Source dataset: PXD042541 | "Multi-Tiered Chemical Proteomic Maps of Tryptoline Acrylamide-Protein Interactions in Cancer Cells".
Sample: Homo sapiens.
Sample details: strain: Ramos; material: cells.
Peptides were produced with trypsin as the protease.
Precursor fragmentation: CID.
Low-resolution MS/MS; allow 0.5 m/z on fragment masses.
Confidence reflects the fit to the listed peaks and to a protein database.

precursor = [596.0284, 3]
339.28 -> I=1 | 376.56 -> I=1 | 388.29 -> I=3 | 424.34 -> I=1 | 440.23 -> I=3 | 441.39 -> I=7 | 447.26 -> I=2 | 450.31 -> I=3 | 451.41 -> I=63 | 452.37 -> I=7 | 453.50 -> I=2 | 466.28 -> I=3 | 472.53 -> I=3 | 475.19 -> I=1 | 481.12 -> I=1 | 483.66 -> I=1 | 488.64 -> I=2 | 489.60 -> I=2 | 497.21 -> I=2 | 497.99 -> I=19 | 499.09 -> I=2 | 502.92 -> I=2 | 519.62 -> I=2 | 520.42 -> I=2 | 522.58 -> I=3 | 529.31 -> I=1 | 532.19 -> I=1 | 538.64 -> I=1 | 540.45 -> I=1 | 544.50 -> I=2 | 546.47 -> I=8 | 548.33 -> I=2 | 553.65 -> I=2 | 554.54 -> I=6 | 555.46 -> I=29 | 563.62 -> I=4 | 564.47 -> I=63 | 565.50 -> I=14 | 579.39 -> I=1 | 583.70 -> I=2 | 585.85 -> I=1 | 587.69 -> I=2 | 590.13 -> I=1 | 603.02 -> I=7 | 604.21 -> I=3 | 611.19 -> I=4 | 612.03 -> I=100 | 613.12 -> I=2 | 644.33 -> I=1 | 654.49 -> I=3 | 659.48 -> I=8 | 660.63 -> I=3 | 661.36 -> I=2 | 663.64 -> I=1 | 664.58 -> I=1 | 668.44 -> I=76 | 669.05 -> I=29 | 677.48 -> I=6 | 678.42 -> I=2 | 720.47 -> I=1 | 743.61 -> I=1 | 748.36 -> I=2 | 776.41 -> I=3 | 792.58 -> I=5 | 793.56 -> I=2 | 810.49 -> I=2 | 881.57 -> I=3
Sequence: DK(tmtpro)DFAIDIIK(tmtpro)
Assignment confidence: 99%
Theoretical neutral mass: 1785.0533 Da | Mass error: +5.6 ppm | Share of listed intensity explained: 72% | Cleavages seen: 6 of 9 | Stretches of unproven order: D1-K2, D3-A5
Peak identities: b8²⁺ at 612.03; b9²⁺ at 668.44; y1 at 451.41; y2 at 564.47; b7²⁺ at 555.46; b6²⁺ at 497.99; y2 isotope at 565.50; y1 isotope at 452.37; b5²⁺ at 441.39; y3 at 677.48; y4 at 792.58; b5 at 881.57; b2 at 548.33; y3 isotope at 678.42